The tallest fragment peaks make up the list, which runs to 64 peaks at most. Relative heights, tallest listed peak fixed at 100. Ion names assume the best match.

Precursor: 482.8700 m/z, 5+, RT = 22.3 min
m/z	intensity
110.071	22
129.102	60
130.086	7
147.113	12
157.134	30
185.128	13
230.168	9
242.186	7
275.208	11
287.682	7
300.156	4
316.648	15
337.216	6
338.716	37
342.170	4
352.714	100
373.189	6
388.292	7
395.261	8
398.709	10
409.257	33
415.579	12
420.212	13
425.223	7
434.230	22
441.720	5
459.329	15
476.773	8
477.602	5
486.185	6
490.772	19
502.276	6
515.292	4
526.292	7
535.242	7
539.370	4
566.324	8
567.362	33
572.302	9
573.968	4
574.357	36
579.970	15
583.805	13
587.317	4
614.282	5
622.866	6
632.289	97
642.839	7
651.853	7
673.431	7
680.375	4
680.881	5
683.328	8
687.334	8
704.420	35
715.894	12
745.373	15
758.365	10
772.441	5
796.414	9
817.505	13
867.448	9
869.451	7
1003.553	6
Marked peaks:
ion	m/z
y1+	147.11
y2+	275.21
y3+	388.29
y4+	459.33
y4++	230.17
y5+	574.36
y5++	287.68
y6+	673.43
y6++	337.22
y9++	502.28
y10++	566.32
y11++	622.87
y11+++	415.58
y12++	680.38
y13++	715.89
y13+++	477.60
y14++	772.44
y14+++	515.29
b2+	185.13
b8+	796.41
b8++	398.71
b9+	867.45
b9++	434.23
b10++	490.77
b11++	526.29
b12++	583.81
b17++	869.45
b17+++	579.97
y1-H2O+	129.10
y1-NH3+	130.09
b9-H2O++	425.22
a2+	157.13
int(LAD)	300.16
imm H	110.07
y12++ iso1	680.88
Candidate peptides:
#1 ALKMHGGTALADLKNTDVDALKK - 0.99
PTMs: none
Elemental formula: C104H180N30O33S
Error: +3.6 ppm
Explained intensity: 46%
Bonds covered: 14 of 22
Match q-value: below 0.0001
Source protein: Formate--tetrahydrofolate ligase (fhs, B2UN63)
Protein's organism: Akkermansia muciniphila
Neutral mass: 2409.314 Da
Order not fixed by the main ion series: A1-L2, K3-T8, N15-D17
Probable second peptide in the scan: PRLSIHLPDGSEK (3+), giving y4+ 420.21, b5+ 567.36, y6+ 632.29, b6+ 704.42, y7+ 745.37, b7+ 817.51

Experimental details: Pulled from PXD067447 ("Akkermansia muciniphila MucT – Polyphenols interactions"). Sampled organism(s): Akkermansia muciniphila ATCC BAA-835. Sample details: strain: MucT (ATCC BAA-835); material: cells; medium: basal medium; treatment: vehicle control; time: 21 h. Proteins were proteolysed with trypsin. Data were collected with HCD fragmentation on Orbitrap Exploris 480.